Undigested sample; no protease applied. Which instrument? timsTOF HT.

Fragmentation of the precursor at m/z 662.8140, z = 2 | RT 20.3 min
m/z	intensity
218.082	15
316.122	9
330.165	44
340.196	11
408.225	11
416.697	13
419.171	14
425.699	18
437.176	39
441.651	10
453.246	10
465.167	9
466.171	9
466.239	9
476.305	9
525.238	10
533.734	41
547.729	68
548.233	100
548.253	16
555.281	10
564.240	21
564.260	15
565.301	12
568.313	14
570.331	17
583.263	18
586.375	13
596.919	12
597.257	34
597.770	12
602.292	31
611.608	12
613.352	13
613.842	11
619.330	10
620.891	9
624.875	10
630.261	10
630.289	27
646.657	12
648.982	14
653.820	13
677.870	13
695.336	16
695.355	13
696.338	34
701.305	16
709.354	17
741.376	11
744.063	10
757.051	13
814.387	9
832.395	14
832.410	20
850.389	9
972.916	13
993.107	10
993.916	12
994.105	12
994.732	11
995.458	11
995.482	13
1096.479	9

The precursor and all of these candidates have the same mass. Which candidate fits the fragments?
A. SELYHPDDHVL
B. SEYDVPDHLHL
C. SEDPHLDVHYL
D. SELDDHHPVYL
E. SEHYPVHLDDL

Answer: A

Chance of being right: 0.99
Peak identities: 330.165 b3 | 416.697 y7++ | 547.729 b9++ | 564.240 int PDDHV | 597.257 b10++ | 602.292 a5 | 630.289 b5 | 695.336 y6 | 814.387 y7-H2O | 832.395 y7 | 995.458 y8